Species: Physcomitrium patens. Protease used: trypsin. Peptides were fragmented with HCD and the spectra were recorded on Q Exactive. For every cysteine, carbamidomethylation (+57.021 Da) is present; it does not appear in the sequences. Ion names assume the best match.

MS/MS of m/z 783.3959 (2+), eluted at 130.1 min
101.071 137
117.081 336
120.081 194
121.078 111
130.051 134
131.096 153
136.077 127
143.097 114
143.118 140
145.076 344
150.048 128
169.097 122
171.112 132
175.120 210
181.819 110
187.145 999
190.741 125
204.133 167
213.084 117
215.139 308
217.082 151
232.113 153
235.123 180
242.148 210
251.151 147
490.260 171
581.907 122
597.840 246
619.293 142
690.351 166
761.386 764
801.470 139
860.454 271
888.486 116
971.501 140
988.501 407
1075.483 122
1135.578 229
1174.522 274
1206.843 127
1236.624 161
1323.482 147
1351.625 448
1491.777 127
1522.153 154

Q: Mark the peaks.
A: 175.120 -> y1, 490.260 -> y4, 619.293 -> y5, 690.351 -> y6, 761.386 -> y7, 860.454 -> y8, 988.501 -> y9, 1135.578 -> y10, 1236.624 -> y11, 1351.625 -> y12, 215.139 -> b2, 187.145 -> a2, 143.118 -> VA-CO internal, 171.112 -> VA internal, 217.082 -> DT internal, 242.148 -> VAA internal, 101.071 -> immonium Q, 120.081 -> immonium F

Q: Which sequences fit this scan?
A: TIDTFQVAAEESVR, 0.99

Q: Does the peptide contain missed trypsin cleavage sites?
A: None.